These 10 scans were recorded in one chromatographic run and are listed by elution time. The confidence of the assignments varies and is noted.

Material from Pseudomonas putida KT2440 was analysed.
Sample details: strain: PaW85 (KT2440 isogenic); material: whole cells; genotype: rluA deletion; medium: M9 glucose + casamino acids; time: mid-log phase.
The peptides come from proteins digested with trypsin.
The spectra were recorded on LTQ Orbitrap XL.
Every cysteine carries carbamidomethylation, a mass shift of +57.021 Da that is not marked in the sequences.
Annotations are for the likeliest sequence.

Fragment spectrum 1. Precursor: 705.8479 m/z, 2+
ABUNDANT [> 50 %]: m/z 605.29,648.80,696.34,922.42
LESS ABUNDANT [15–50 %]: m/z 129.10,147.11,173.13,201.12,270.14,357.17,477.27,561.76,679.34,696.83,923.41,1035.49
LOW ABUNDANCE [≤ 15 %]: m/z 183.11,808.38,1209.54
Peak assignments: y1 +K 147.11 | y4 +RSS 477.27 | y6 +SD 679.34 | y7 +E 808.38 | y8 +N 922.42 | y9 +L 1035.49 | y10^2+ +S 561.76 | y11^2+ +S 605.29 | y12^2+ +S 648.80 | b2 +LS 201.12 | y1-18 129.10 | b2-18 183.11 | b3-18 270.14 | b4-18 357.17 | a2 173.13 | precursor-18^2+ 696.34 | precursor-17^2+ 696.83
Peptide matches:
  LSSSLNESDRSSK via the M+1 peak (0.99)
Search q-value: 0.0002; Source protein: ATP-binding protein (PP_3988, Q88FU4); Neutral mass: 1409.681 Da (M+1 peak); Residues the ladder does not order: S8-D9, R10-S12

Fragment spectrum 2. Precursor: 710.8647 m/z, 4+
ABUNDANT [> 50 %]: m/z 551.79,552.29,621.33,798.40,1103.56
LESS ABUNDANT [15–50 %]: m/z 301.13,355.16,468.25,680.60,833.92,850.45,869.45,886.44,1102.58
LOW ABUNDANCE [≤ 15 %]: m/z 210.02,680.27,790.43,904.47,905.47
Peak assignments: y8 790.43 | y9 +N 904.47 | y11 +PT 1102.58 | y11^2+ 551.79 | b12^2+ 621.33 | b16^2+ 798.40 | b17^2+ +A 833.92 | b18^2+ +A 869.45 | internal EQP 355.16 | y9 M+1 905.47
Peptide matches:
  AVKAEQSAKAEQPAADAAPTNGALATTEK via the M+1 peak (0.60)
Neutral mass: 2839.430 Da (M+1 peak)

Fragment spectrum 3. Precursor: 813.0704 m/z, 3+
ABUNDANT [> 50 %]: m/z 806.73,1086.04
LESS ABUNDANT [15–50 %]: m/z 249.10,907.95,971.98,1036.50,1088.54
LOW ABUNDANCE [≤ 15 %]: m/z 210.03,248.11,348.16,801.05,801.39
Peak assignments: y16^2+ 907.95 | y17^2+ +Q 971.98 | y18^2+ +E 1036.50 | y19^2+ +V 1086.04 | b4^2+ 248.11 | b2-18 249.10 | b3-18 348.16
Peptide matches:
  EHVEQGAVTEGYHADRQEILR (0.50)
Neutral mass: 2436.189 Da

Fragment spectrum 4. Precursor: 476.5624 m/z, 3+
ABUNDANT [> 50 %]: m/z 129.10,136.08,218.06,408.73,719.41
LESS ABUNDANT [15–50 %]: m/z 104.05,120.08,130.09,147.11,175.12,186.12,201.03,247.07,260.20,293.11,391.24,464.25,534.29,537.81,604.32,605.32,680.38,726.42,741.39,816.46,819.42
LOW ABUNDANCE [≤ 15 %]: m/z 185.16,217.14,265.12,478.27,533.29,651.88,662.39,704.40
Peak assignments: y1 +K 147.11 | y2 +L 260.20 | y3 +M 391.24 | y6 +GTI 662.39 | y7 +G 719.41 | y8 +P 816.46 | y8^2+ 408.73 | y11^2+ +YET 605.32 | b2 +GC 218.06 | y1-18 129.10 | y1-17 130.09 | internal YE-28 265.12 | internal YE 293.11 | Imm-M 104.05 | Imm-Y 136.08
Peptide matches:
  GCYETPGGTIMLK via the M+1 peak (0.99)
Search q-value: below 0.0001; Source protein: Argininosuccinate synthase (argG, P59604); Neutral mass: 1426.665 Da (M+1 peak); Residues the ladder does not order: G1-C2, Y3-T5, G8-I10

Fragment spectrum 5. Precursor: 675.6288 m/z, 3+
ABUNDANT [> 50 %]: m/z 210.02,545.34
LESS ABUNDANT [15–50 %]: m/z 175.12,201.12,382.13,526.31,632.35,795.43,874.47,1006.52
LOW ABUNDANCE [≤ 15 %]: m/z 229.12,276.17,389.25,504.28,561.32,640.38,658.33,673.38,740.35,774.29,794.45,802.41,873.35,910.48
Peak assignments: y1 +R 175.12 | y2 +T 276.17 | y3 +L 389.25 | y4 +H 526.31 | y5 +F 673.38 | y6 +E 802.41 | y8 +GF 1006.52 | y13^2+ 740.35 | b3 +DEH 382.13
Peptide matches:
  DEHYSVDDGGFEFHLTR via the M+1 peak (0.99)
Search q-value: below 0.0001; Source protein: L-aspartate oxidase (nadB, Q88MZ2); Neutral mass: 2023.865 Da (M+1 peak); Residues the ladder does not order: D1-H3, S5-G9, G10-F11

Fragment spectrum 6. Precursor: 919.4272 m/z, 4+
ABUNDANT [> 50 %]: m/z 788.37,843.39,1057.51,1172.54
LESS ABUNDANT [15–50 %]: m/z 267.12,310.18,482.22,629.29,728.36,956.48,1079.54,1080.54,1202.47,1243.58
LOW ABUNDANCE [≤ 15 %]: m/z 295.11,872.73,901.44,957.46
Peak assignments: y2 +YK 310.18 | y4 +GD 482.22 | y5 +F 629.29 | y6 +V 728.36 | y7 +D 843.39 | y8 +L 956.48 | y9 +T 1057.51 | y10 +D 1172.54 | y11 +A 1243.58 | b2 +YM 295.11 | b9 1202.47 | a2 267.12
Peptide matches:
  YMYTHYDLDLDSKGKGDIAGANADTLDVFGDYK via the M+3 peak (0.85)
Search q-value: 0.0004; Source protein: LPS-assembly protein LptD (lptD, A0A140FVZ0); Neutral mass: 3673.680 Da (M+3 peak); Residues the ladder does not order: Y1-M2, Y3-D9, L10-N22, G30-D31, Y32-K33

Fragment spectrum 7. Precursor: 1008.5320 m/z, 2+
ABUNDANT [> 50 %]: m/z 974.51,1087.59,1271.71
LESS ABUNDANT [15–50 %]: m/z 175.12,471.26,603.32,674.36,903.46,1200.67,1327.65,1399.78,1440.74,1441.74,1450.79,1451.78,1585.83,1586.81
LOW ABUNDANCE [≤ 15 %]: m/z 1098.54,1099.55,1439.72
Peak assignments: y1 +R 175.12 | y5 603.32 | y6 +A 674.36 | y8 +TQ 903.46 | y9 +A 974.51 | y10 +I 1087.59 | y11 +L 1200.67 | y12 +A 1271.71 | y13 +Q 1399.78 | y15 +DA 1585.83
Peptide matches:
  SSVGVDAQALIATQAPSMLR via the M+1 peak (0.99)
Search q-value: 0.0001; Source protein: OLD protein-like TOPRIM domain-containing protein (PP_3680, Q88GP0); Neutral mass: 2015.049 Da (M+1 peak); Residues the ladder does not order: S1-V5, D6-A7, T13-Q14, P16-L19

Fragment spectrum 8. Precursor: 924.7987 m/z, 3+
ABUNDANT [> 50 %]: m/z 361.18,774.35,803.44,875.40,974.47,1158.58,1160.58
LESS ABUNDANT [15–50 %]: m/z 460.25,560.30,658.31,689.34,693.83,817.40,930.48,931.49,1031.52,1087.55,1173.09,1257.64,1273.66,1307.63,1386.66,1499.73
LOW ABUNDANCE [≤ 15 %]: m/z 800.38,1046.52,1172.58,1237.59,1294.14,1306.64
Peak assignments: y5 560.30 | y6 +E 689.34 | y7 +Q 817.40 | y8 +L 930.48 | y9 +T 1031.52 | y10 +E 1160.58 | y11 +L 1273.66 | y21^2+ 1172.58 | b12^2+ 658.31 | b13 +A 1386.66 | b13^2+ 693.83 | b14 +L 1499.73 | y7-17 800.38 | y21^2+ M+1 1173.09
Peptide matches:
  SVLEAENSAEREALLETLQEGQQ(deam)VK (0.45)
  SVLEAENSAEREALLETLQEGQ(deam)QVK (0.40)
Source protein: 30S ribosomal protein S1 (rpsA, Q88M03); Neutral mass: 2771.374 Da

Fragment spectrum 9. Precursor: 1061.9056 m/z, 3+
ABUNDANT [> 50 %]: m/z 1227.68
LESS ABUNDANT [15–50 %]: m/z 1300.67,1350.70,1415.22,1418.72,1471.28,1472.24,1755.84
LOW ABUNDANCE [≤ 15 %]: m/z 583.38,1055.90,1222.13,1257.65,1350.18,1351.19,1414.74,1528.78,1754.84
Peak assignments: y11 1227.68 | y24^2+ 1300.67 | y25^2+ +V 1350.18 | y27^2+ +LE 1471.28 | b5 583.38 | b13 1414.74 | precursor-17^3+ 1055.90
Peptide matches:
  KILEVSATDIENTQLDGKPLTDLLMAPTR via the M+1 peak (0.55)
Neutral mass: 3182.695 Da (M+1 peak)

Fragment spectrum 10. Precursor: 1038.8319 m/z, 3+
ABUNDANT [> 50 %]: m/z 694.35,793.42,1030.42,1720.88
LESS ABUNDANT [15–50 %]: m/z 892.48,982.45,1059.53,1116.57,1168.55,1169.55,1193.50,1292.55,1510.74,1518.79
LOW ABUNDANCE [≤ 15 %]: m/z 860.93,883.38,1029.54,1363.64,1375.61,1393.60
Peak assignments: y6 694.35 | y7 +V 793.42 | y8 +V 892.48 | y12 1363.64 | y13 +F 1510.74 | y15 +PI 1720.88 | y15^2+ 860.93 | b9 1030.42 | b10 +Y 1193.50 | b11 +V 1292.55 | b12 +T 1393.60 | y10-18 1116.57 | b12-18 1375.61
Peptide matches:
  SGDHYWVNAYVTPIFDNNQVVGFESVR via the M+1 peak (0.90)
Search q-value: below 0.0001; Source protein: Aerotaxis receptor (PP_2111, Q88L25); Neutral mass: 3113.474 Da (M+1 peak); Residues the ladder does not order: S1-A9, P13-I14, D16-Q19, G22-R27